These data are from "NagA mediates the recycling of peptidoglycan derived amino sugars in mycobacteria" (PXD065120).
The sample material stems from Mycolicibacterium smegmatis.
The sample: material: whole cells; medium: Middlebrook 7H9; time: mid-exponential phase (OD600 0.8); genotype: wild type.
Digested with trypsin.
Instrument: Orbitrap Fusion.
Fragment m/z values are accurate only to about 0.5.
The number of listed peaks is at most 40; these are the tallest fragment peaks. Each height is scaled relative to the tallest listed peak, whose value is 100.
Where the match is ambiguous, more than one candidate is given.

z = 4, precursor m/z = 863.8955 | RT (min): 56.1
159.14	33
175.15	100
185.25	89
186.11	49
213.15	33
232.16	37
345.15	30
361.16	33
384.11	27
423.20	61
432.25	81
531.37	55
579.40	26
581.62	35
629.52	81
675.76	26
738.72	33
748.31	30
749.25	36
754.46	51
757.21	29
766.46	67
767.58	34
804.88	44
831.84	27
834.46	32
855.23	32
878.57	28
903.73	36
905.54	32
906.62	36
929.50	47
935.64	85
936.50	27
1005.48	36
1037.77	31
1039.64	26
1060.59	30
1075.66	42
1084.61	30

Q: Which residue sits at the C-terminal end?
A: That is arginine (R).

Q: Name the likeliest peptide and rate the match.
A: WVHPSQVASTQGTGM(+15.99)GGM(+15.99)TSMQTMYHGNLLGR
Chance of being right: 95%

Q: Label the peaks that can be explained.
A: 175.15 (y1), 935.64 (y17++), 629.52 (y6), 766.46 (y7), 423.20 (b3), 754.46 (y13++), 929.50 (y8), 804.88 (y14++), 232.16 (y2), 767.58 (y7 13C), 159.14 (Imm-W), 905.54 (b8), 834.46 (b7), 1037.77 (y19++), 1060.59 (y9), 345.15 (y3), 878.57 (y15++), 384.11 (y7++), 579.40 (a5)

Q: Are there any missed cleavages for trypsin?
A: No missed sites.